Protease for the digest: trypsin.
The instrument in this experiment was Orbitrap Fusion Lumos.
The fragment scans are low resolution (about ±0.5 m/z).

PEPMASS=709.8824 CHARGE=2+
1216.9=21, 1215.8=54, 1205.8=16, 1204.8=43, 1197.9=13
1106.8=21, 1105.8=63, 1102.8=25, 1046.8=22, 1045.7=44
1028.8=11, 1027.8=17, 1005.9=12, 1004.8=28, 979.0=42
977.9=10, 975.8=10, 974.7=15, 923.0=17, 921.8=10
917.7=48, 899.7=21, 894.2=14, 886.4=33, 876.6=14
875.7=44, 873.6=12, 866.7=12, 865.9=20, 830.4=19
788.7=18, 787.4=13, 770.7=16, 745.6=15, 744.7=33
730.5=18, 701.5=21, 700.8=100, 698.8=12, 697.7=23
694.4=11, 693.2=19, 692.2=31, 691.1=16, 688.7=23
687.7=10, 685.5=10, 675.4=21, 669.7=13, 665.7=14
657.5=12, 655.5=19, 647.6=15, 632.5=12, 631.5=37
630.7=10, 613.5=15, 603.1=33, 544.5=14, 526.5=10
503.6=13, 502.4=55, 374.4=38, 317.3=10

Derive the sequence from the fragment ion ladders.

The neutral mass is 1417.750 Da for the 2+ precursor at m/z 709.8824.

The y-ion series, read from the C-terminus, with a start of 19.018 (water plus a proton):
y? 317.3: +298.3 = an open gap
y? 374.4: +57.1 = G
y? 502.4: +128.0 = a gap that may be K/Q, or A + G (this step gives no order)
y? 631.5: +129.1 = E
y? 744.7: +113.2 = L/I
y? 875.7: +131.0 = M
y? 1004.8: +129.1 = E
y? 1105.8: +101.0 = T
y? 1204.8: +99.0 = V
Interval from the last y ion to the full peptide (MH+): 214.0 = a gap that may be D + V, or L/I + T (this step gives no order)

b-ion ladder, read starting at the N-terminus, from a single proton (1.007):
b? 544.5: +543.5 = an open gap
b? 675.4: +130.9 = M
b? 788.7: +113.3 = L/I
b? 917.7: +129.0 = E
b? 974.7: +57.0 = G
b? 1045.7: +71.0 = A
b? 1102.8: +57.1 = G
b? 1215.8: +113.0 = L/I
Remaining mass between the last b ion and MH+ - H2O: 184.9 = a gap that may be A + N, or G + K/Q (this step gives no order)

Reading, N- to C-terminus: (214.0 Da)VTEMLEGAGL(184.9 Da) (unresolved stretches are given as masses). Leu and Ile weigh the same, so both are written L.

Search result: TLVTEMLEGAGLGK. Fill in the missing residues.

- TL: calculated 214.132, observed 214.0
- GK: calculated 185.116, observed 184.9
The peptide's calculated mass is 1417.749 Da.

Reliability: confident, 99%
Fragment ions: p-H2O++ (700.8), y11 (1105.8), y6 (502.4), b12 (1215.8), b8 (917.7), b10 (1045.7), y9 (875.7), y12 (1204.8), y4 (374.4), y7 (631.5), y8 (744.7), y12++ (603.1), y10 (1004.8), b11 (1102.8), b10 iso1 (1046.8), b6 (675.4), b8-H2O (899.7), y11 iso1 (1106.8), b12 iso1 (1216.9), b7 (788.7), b10-H2O (1027.8), y12 iso1 (1205.8), b7-H2O (770.7), y8 iso1 (745.6), b9 (974.7), a6 (647.6), y7-H2O (613.5), b5 (544.5), y9 iso1 (876.6), y6 iso1 (503.6), y10 iso1 (1005.9), y7 iso1 (632.5), b6-H2O (657.5), b10-H2O iso1 (1028.8), b5-H2O (526.5), b9 iso1 (975.8), y3 (317.3)